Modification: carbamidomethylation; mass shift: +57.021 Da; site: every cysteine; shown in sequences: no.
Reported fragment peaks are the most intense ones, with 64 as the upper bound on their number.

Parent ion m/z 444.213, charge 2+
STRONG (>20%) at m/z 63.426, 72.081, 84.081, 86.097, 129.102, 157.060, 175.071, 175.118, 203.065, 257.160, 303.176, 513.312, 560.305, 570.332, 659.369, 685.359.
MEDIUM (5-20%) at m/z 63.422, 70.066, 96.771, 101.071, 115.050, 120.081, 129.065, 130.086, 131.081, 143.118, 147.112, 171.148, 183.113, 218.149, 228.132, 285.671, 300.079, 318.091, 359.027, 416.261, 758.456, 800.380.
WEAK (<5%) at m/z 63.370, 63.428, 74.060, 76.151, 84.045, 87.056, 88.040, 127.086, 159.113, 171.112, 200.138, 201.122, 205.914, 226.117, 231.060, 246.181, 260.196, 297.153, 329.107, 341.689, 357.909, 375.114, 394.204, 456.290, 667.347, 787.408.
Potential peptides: {"SDDGPLQR": "near certain"}
PTMs: none
Molecular formula: C35H58N12O15
Theoretical neutral mass: 886.4145 Da
Intensity explained: 55%
Bond coverage: 7 of 7
Precursor neutral mass: 886.411 Da
Stretches of unproven order: none
Matched peaks:
imm. P 70.066
imm. Q-NH3 84.045
imm. L/I 86.097
imm. D 88.040
imm. Q 101.071
a2 175.071
y1 175.118
b2 203.065
int DD 231.060
y4(2+) 257.160
y5(2+) 285.671
b3-H2O 300.079
y2 303.176
b3 318.091
b4 375.114
y3 416.261
y4 513.312
y5 570.332
y6-H2O 667.347
y6 685.359
y7 800.380

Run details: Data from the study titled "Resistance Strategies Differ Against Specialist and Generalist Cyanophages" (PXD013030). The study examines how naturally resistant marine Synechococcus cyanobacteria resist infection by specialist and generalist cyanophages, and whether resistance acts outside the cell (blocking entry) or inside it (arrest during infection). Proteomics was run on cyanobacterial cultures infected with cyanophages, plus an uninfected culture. Digestion protease: trypsin. Acquisition details: instrument Q Exactive, fragmentation HCD.